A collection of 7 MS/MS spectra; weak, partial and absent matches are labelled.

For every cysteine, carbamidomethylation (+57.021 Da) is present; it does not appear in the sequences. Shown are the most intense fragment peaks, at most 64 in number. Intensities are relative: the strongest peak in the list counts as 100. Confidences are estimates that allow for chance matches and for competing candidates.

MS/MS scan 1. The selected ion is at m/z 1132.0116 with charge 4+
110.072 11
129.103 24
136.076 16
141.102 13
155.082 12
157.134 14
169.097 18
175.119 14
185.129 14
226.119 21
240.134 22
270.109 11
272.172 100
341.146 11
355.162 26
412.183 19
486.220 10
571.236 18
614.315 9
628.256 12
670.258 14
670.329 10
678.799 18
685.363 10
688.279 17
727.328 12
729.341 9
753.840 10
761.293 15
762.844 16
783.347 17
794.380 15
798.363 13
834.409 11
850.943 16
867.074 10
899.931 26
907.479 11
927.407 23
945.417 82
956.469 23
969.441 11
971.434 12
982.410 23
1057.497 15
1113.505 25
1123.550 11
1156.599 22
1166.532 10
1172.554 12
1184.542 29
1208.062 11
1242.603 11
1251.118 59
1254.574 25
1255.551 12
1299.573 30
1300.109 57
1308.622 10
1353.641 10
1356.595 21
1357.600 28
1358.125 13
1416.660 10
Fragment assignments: y1+ +R = 175.119, y2+ +P = 272.172, y6+ = 670.258, y7+ +L = 783.347, y9+ +SV = 969.441, y12+ +GEV = 1254.574, y13+ +V = 1353.641, y15++ +PH = 794.380, y17++ +PN = 899.931, y18++ +L = 956.469, y20++ +SD = 1057.497, y22++ +TE = 1172.554, y23++ +A = 1208.062, y25++ +PS = 1300.109, y25+++ = 867.074, b2+ +LA = 185.129, b5+ +GED = 486.220, b6+ +K = 614.315, b7+ +D = 729.341, b9+ +SE = 945.417, b11+ +PA = 1113.505, b12+ +A = 1184.542, b13+ +D = 1299.573, b14+ +G = 1356.595, b14++ = 678.799, b15++ +P = 727.328, b16++ +A = 762.844, b17++ +A = 798.363, y7-H3PO4+ = 685.363, y12-H3PO4+ = 1156.599, y17-H3PO4++ = 850.943, y18-H3PO4++ = 907.479, y22-H3PO4++ = 1123.550, y25-H3PO4++ = 1251.118, y26-H3PO4++ = 1308.622, y28-H3PO4++ = 1416.660, b9-H2O+ = 927.407, b12-H2O+ = 1166.532, b16-H2O++ = 753.840, a2+ = 157.134, PA-CO internal = 141.102, GP internal = 155.082, PA internal = 169.097, GPA internal = 226.119, PAA internal = 240.134, DGP internal = 270.109, ADGP internal = 341.146, PAAD internal = 355.162, PAADG internal = 412.183, PAASED internal = 571.236, H immonium = 110.072, b14+ iso1 = 1357.600
Best match: LAGEDKDSEPAADGPAASEDPSATESDLPNPHVGEVSVLSSGS[+79.9663]PR (confidence 75%); LAGEDKDSEPAADGPAASEDPSATESDLPNPHVGEVSVLSS[+79.9663]GSPR (confidence 10%); LAGEDKDSEPAADGPAASEDPSATESDLPNPHVGEVSVLS[+79.9663]SGSPR (confidence 10%)

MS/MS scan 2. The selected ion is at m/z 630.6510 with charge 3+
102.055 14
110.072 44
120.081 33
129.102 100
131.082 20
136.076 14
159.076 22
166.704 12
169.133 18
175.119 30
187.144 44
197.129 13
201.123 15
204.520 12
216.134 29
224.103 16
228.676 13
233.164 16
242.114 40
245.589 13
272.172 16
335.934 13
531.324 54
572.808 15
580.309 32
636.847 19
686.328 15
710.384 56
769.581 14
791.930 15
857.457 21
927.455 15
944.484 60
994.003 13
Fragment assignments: no ion series assigned
Best match: not identified

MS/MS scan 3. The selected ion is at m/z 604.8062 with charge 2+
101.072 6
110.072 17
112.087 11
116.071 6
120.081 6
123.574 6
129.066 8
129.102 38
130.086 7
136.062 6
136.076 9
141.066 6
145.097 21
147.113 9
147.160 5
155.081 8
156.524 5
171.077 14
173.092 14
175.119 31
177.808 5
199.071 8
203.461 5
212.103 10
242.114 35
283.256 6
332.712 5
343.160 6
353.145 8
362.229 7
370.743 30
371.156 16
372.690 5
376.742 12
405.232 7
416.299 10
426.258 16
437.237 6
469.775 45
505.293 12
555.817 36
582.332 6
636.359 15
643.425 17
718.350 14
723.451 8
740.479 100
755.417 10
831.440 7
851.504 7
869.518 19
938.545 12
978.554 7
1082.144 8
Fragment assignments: y1+ +R = 175.119, y3+ +KL = 416.299, y5+ +NL = 643.425, y6+ +P = 740.479, y6++ = 370.743, y7+ +E = 869.518, b2+ +TA = 173.092, y6-NH3+ = 723.451, y6-NH3++ = 362.229, y7-H2O+ = 851.504, y7-H2O++ = 426.258, y8-H3PO4+ = 938.545, y8-H3PO4++ = 469.775, y9-H3PO4++ = 505.293, b2-H2O+ = 155.081, b3-H3PO4+ = 242.114, b4-H3PO4+ = 371.156, a2+ = 145.097, parent-H3PO4++ = 555.817, PN internal = 212.103, R-NH3 immonium = 112.087
Best match: TAS[+79.9663]EPNLKLR (confidence 99%)
Elemental formula: C48H86N15O19P | Monoisotopic mass: 1207.5962 Da | Error: +1.4 ppm | Intensity explained: 62%

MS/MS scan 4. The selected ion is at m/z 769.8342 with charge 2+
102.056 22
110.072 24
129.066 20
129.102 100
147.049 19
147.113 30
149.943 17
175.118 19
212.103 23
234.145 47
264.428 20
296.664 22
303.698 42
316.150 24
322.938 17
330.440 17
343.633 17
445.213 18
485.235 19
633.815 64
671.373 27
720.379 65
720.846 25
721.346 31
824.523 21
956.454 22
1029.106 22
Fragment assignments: no ion series assigned
Best match: unknown

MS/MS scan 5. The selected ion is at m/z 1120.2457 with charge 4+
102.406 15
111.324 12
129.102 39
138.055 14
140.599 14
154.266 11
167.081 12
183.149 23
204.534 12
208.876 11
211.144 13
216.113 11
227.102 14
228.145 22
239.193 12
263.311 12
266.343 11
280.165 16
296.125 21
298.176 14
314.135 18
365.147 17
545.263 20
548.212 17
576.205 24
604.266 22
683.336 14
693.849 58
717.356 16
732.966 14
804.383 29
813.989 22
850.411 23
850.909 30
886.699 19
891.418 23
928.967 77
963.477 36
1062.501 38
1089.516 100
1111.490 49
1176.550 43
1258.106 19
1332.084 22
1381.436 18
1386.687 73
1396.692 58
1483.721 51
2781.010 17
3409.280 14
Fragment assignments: no ion series assigned
Best match: unassigned

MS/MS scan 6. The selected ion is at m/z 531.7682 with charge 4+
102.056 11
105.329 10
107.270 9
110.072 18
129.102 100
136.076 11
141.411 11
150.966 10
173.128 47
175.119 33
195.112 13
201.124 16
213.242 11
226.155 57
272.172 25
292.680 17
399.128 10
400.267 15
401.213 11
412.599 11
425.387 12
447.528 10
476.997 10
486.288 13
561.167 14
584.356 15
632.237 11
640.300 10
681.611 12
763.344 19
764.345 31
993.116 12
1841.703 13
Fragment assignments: no ion series assigned
Best match: no peptide assigned

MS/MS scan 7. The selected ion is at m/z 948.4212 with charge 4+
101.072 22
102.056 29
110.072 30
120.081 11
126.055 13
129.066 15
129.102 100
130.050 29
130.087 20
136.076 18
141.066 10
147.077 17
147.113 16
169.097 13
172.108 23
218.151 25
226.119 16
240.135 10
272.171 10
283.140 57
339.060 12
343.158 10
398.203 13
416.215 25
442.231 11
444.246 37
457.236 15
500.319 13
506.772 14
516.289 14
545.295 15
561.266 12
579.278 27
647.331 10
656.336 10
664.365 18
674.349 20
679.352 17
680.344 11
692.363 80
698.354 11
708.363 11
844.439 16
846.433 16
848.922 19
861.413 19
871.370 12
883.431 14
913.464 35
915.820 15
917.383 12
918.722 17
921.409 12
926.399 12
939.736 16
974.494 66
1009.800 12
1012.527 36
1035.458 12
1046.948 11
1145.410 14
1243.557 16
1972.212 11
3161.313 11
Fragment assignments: no ion series assigned
Best match: none found

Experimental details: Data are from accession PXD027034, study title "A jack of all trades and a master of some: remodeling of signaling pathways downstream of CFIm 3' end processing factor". In terms of species, the sample is from Homo sapiens. Data acquired on Q Exactive HF.